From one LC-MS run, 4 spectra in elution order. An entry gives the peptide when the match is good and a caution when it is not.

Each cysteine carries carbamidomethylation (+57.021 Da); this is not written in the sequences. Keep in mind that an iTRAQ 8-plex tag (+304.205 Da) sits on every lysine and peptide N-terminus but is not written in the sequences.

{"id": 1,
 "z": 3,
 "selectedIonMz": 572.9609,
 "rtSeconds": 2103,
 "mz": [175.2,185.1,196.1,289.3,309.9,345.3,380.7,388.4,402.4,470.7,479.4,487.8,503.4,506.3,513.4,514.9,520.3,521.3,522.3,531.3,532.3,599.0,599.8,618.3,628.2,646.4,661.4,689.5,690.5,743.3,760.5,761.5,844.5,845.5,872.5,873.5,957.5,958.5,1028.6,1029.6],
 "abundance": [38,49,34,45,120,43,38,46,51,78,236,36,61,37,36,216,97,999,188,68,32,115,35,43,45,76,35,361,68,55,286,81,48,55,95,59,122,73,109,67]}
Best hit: unidentified
Measured neutral mass: 1715.861 Da

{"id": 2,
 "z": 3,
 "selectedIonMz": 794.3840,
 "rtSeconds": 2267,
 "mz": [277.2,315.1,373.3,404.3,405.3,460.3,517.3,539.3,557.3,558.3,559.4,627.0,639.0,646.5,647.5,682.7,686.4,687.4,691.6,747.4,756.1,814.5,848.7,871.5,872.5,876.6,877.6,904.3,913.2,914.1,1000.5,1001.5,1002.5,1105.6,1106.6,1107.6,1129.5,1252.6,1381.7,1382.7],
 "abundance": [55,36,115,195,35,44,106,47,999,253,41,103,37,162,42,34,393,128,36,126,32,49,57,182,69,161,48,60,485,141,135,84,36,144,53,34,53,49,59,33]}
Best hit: VLETENN(deam)FEEGQEPSPTR, low; or VLETEN(deam)NFEEGQEPSPTR, low
The peaks do not settle the modification site.
Source protein: Microtubule-actin cross-linking factor 1 (Macf1, D3ZHV2)
Measured neutral mass: 2380.130 Da
Peak identities, assuming the first: {"y3": 373.3, "y4": 460.3, "y5": 557.3, "y6": 686.4, "y7": 814.5, "y8": 871.5, "y9": 1000.5, "y10": 1129.5, "y11 2+": 639.0, "b1": 404.3, "b2": 517.3, "b3": 646.5, "b4": 747.4, "b5": 876.6, "b7": 1105.6, "b8": 1252.6, "b8 2+": 627.0, "b9": 1381.7, "b9 2+": 691.6, "b10 2+": 756.1, "b13 2+": 913.2, "y5-H2O": 539.3, "b1 isotope": 405.3, "y5 isotope": 558.3, "b3 isotope": 647.5, "y6 isotope": 687.4, "y8 isotope": 872.5, "b5 isotope": 877.6, "y9 isotope": 1001.5, "b7 isotope": 1106.6, "b9 isotope": 1382.7}

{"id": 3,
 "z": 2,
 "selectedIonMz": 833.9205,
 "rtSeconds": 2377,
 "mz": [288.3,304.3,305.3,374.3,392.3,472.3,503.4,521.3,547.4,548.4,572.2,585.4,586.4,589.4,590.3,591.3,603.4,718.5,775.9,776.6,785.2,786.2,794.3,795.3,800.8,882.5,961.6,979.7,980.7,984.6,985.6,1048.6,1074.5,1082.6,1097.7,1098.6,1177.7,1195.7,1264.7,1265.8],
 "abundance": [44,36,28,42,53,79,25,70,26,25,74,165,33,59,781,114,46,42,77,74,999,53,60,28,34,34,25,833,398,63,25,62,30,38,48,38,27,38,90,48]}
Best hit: SES(ph)PPAELPSLR, high
Molecular formula: C62[13C]7H116N18[15N]O26P
Monoisotopic mass: 1665.8282 Da
Backbone bonds with an ion: 6 of 11
Source protein: E3 ubiquitin-protein ligase TRIP12 (Trip12, F1LP64)
Measured neutral mass: 1665.826 Da
Peak identities: {"y2": 288.3, "y4": 472.3, "y5": 585.4, "y9": 979.7, "b1": 392.3, "b2": 521.3, "b7": 1082.6, "b8": 1195.7, "y9-H2O": 961.6, "y10-H3PO4": 1048.6, "y11-H3PO4": 1177.7, "y11-H3PO4 2+": 589.4, "b2-H2O": 503.4, "b3-H3PO4": 590.3, "b7-H3PO4": 984.6, "b8-H3PO4": 1097.7, "a9": 1264.7, "precursor-H3PO4 2+": 785.2, "y5 isotope": 586.4, "b3-H3PO4 isotope": 591.3, "y9 isotope": 980.7, "b7-H3PO4 isotope": 985.6, "b8-H3PO4 isotope": 1098.6}

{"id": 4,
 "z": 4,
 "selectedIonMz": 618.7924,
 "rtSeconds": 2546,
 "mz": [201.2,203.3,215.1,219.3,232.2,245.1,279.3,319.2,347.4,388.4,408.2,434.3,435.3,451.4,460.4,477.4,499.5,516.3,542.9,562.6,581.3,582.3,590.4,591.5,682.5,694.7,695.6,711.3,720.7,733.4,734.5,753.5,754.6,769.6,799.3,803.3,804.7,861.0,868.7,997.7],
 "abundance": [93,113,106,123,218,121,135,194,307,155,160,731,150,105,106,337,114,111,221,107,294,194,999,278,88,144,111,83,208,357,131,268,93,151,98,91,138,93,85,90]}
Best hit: TALYDESCSSTLASTFSN(deam)GR, high
Molecular formula: C96[13C]7H162N27[15N]O40S
Monoisotopic mass: 2471.1429 Da
Backbone bonds with an ion: 9 of 19
Source protein: Neuroendocrine convertase 2 (Pcsk2, P28841)
Measured neutral mass: 2471.140 Da
Peak identities: {"y2": 232.2, "y3": 347.4, "y4": 434.3, "y5": 581.3, "y6": 682.5, "b2": 477.4, "b3": 590.4, "b4": 753.5, "b6": 997.7, "y4 isotope": 435.3, "b3 isotope": 591.5, "b4 isotope": 754.6}

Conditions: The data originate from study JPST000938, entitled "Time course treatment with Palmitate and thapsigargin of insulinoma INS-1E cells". Sampled organism(s): Rattus rattus. The sample: material: INS-1E insulinoma cells; strain: INS-1E. Digested with trypsin. Fragment spectra were generated by CID and measured on LTQ Orbitrap Velos. Fragment tolerance: 0.5 m/z.